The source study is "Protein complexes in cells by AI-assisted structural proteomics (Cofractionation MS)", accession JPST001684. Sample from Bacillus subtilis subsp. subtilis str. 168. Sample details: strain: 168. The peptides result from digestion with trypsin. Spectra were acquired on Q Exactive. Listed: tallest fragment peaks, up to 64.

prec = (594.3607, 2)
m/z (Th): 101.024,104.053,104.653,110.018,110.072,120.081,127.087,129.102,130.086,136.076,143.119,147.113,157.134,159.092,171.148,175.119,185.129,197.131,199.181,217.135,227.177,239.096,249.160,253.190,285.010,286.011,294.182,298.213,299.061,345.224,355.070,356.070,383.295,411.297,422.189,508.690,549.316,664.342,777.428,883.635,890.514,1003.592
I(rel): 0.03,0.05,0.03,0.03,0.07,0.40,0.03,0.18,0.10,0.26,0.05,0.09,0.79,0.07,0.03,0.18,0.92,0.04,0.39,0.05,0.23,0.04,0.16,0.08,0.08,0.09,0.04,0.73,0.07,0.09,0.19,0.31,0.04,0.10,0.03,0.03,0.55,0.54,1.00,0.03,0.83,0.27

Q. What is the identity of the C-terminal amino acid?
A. It is arginine (R).

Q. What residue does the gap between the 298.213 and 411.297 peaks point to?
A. A gap of 113.084 fits leucine or isoleucine (L/I), residue mass 113.084.

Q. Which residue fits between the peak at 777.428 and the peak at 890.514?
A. They sit 113.086 apart, and that matches leucine or isoleucine (L/I) (residue mass 113.084).

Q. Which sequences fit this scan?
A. ALIILDGFGLR (99%)

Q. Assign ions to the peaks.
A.
120.081  F immonium
157.134  a2
175.119  y1
185.129  b2
199.181  int. LI-CO
227.177  int. LI
298.213  b3
345.224  y3
411.297  b4
549.316  y5
664.342  y6
777.428  y7
890.514  y8
1003.592  y9